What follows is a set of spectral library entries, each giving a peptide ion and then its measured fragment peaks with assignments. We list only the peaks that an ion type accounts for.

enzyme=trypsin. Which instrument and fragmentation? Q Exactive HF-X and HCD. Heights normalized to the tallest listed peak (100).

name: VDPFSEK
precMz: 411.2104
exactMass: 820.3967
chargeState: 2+
mzs: [102.057, 120.083, 129.104, 130.088, 147.115, 185.096, 187.110, 213.092, 215.105, 217.084, 217.136, 235.113, 245.132, 258.148, 276.159, 295.158, 304.162, 314.154, 332.164, 345.183, 360.161, 361.677, 363.192, 492.250, 510.262, 589.306, 607.316, 722.344]
intensities: [3, 29, 17, 9, 19, 2, 49, 2, 41, 2, 14, 2, 14, 5, 7, 2, 68, 2, 9, 4, 2, 2, 40, 3, 30, 8, 100, 15]
ion: ["E immonium", "F immonium", "y1-H2O", "y1-NH3", "y1", "int DP-CO", "a2", "int DP", "b2", "int SE", "int PF-CO", "int FS", "int PF", "y2-H2O", "y2", "y5-H2O++", "y5++", "int PFS-H2O", "int PFS", "y3-H2O", "int DPF", "y6++", "y3", "y4-H2O", "y4", "y5-H2O", "y5", "y6"]
Match confidence: 0.99

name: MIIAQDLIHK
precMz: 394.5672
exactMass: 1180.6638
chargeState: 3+
mzs: [101.073, 104.054, 110.073, 129.104, 130.088, 147.115, 217.140, 245.135, 266.164, 284.175, 368.709, 397.261, 412.740, 469.283, 510.345, 625.373, 736.410, 753.435, 824.474]
intensities: [13, 40, 13, 14, 12, 22, 100, 17, 14, 32, 8, 13, 13, 11, 7, 16, 12, 16, 44]
ion: ["Q immonium", "M immonium", "H immonium", "y1-H2O", "y1-NH3", "y1", "a2", "b2", "y2-H2O", "y2", "y6-NH3++", "y3", "y7++", "y8++", "y4", "y5", "y6-NH3", "y6", "y7"]
Match confidence: 0.99

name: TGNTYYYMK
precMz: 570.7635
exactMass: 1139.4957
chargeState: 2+
mzs: [104.055, 129.104, 130.088, 131.083, 136.077, 147.115, 159.079, 255.113, 261.130, 273.123, 278.157, 428.190, 441.222, 482.724, 483.217, 604.288, 767.354, 868.400, 982.448, 1022.451, 1039.467]
intensities: [13, 71, 50, 48, 38, 100, 78, 10, 11, 27, 55, 17, 49, 15, 13, 58, 50, 41, 36, 19, 30]
ion: ["M immonium", "y1-H2O", "y1-NH3", "a2", "Y immonium", "y1", "b2", "b3-H2O", "y2-NH3", "b3", "y2", "int TYY", "y3", "y7-H2O++", "y7-NH3++", "y4", "y5", "y6", "y7", "y8-NH3", "y8"]
Match confidence: 0.99